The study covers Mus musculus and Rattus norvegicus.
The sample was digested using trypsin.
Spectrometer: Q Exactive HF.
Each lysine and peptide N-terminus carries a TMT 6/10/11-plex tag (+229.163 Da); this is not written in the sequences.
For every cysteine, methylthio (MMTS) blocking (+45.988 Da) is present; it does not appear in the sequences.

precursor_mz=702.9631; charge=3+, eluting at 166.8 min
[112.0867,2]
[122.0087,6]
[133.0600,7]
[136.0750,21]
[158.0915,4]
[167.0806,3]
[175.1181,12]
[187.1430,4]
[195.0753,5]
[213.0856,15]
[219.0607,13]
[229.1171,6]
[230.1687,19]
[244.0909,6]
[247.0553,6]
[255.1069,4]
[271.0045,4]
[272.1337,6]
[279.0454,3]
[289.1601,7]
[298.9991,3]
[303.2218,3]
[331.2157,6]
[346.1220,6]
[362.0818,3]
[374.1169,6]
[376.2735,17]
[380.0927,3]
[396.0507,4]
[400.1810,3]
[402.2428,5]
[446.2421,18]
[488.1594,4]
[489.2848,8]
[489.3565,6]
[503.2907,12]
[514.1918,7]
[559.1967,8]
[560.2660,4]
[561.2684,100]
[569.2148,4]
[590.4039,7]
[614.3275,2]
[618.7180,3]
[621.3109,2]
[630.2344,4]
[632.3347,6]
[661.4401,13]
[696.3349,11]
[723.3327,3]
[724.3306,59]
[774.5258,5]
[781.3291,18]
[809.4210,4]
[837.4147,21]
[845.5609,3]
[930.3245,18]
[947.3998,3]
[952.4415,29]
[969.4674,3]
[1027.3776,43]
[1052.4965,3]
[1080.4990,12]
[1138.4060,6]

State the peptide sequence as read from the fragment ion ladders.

Since the precursor at m/z 702.9631 has charge 3+, its neutral mass is 2105.867 Da.

y series, read from the C-terminus, starting from water plus a proton (19.018):
y1 175.1181: +156.1003 = R
y2 289.1601: +114.0420 = N
y3 402.2428: +113.0827 = L/I
y4 503.2907: +101.0479 = T
y5 632.3347: +129.0440 = E
y6 781.3291: +148.9944 = C(+45.99)
y7 930.3245: +148.9954 = C(+45.99)
y8 1027.3776: +97.0531 = P
Spacing between the final y ion and MH+: 1079.50 = a gap that this step does not resolve

b ladder, read from the N-terminal end, beginning with a proton (1.007):
b1 331.2157: +330.2084 = T with the terminal +229.16
b2 446.2421: +115.0264 = D
b3 561.2684: +115.0263 = D
b4 724.3306: +163.0622 = Y
b5 837.4147: +113.0841 = L/I
b6 952.4415: +115.0268 = D
b7 1080.4990: +128.0575 = Q

Result: TDDYLDQPCCETINR, 2105.873 Da (calculated). Telling L from I takes more than these masses.

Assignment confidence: near certain
Fragment annotation:
| m/z | ion |
|---|---|
| 112.0867 | imm(R-NH3) |
| 136.0750 | imm(Y) |
| 158.0915 | y(1)-NH3+ |
| 175.1181 | y(1)+ |
| 219.0607 | PC-CO internal |
| 229.1171 | LD internal |
| 230.1687 | whole tag |
| 244.0909 | DQ internal |
| 247.0553 | PC internal |
| 271.0045 | CC-CO internal |
| 272.1337 | y(2)-NH3+ |
| 279.0454 | CE internal |
| 289.1601 | y(2)+ |
| 298.9991 | CC internal |
| 303.2218 | a(1)+ |
| 331.2157 | b(1)+ |
| 362.0818 | CET-H2O internal |
| 380.0927 | CET internal |
| 396.0507 | PCC internal |
| 402.2428 | y(3)+ |
| 446.2421 | b(2)+ |
| 503.2907 | y(4)+ |
| 514.1918 | y(8)++ |
| 561.2684 | b(3)+ |
| 569.2148 | y(9)-H2O++ |
| 614.3275 | y(5)-H2O+ |
| 632.3347 | y(5)+ |
| 696.3349 | a(4)+ |
| 724.3306 | b(4)+ |
| 781.3291 | y(6)+ |
| 809.4210 | a(5)+ |
| 837.4147 | b(5)+ |
| 930.3245 | y(7)+ |
| 952.4415 | b(6)+ |
| 1027.3776 | y(8)+ |
| 1052.4965 | a(7)+ |
| 1080.4990 | b(7)+ |
| 1138.4060 | y(9)-NH3+ |